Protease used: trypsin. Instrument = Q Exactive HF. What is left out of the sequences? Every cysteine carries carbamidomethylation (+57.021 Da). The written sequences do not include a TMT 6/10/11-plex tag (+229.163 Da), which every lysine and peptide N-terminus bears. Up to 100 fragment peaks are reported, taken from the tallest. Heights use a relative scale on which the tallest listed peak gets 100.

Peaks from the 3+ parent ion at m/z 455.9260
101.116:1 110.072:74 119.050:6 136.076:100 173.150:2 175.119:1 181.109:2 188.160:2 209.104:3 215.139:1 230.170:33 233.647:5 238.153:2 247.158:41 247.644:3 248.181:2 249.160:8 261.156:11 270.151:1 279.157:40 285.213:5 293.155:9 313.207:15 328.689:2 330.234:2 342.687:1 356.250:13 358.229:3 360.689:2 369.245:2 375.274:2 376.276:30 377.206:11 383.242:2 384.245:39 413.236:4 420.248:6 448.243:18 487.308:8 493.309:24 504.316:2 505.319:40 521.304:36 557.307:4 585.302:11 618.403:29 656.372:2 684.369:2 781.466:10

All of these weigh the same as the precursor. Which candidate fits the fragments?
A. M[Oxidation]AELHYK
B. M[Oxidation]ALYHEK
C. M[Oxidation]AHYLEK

M[Oxidation]AHYLEK, candidate C. The number of matched b and y ions is 3 for A, 4 for B and 8 for C.

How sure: 99%
Peak annotations: 376.276 y1 +K, 505.319 y2 +E, 618.403 y3 +L, 781.466 y4 +Y, 377.206 b1 +M[Oxidation], 448.243 b2 +A, 585.302 b3 +H, 293.155 b3 2+, 487.308 y2-H2O, 384.245 b2-CH4SO, 521.304 b3-CH4SO, 684.369 b4-CH4SO, 420.248 a2, 557.307 a3, 181.109 AH-CO internal, 209.104 AH internal, 110.072 immonium H, 136.076 immonium Y, 230.170 whole tag